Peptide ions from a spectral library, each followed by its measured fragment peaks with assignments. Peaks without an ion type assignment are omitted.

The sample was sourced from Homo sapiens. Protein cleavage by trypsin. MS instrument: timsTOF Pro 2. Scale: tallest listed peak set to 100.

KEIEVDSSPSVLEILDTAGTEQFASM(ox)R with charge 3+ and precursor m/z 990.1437
peak 480.2230 9 [y4]
peak 577.7870 5 [b11-NH3 2+]
peak 627.2900 14 [y5]
peak 755.3530 25 [y6]
peak 820.4430 11 [b15 2+]
peak 860.4360 6 [a8]
peak 870.4100 12 [b8-H2O]
peak 884.3960 22 [y7]
peak 888.4300 21 [b8]
peak 992.4860 42 [y18 2+]
peak 1034.0200 6 [b20-H2O 2+]
peak 1042.4600 100 [y9]
peak 1113.4969 44 [y10]
peak 1171.5770 17 [b11]
peak 1284.6670 14 [b12]
peak 1329.5720 8 [y12]
peak 1413.7130 70 [b13]
peak 1526.7920 27 [b14]
peak 1621.8610 11 [b15-H2O]
peak 1797.8621 12 [y16]
peak 1855.9420 43 [b17]
peak 1908.9810 36 [b18-H2O]
peak 1926.9860 24 [b18]
peak 2542.2290 10 [b24-H2O]
peak 2560.2661 12 [b24]
ID confidence: very strong, 99%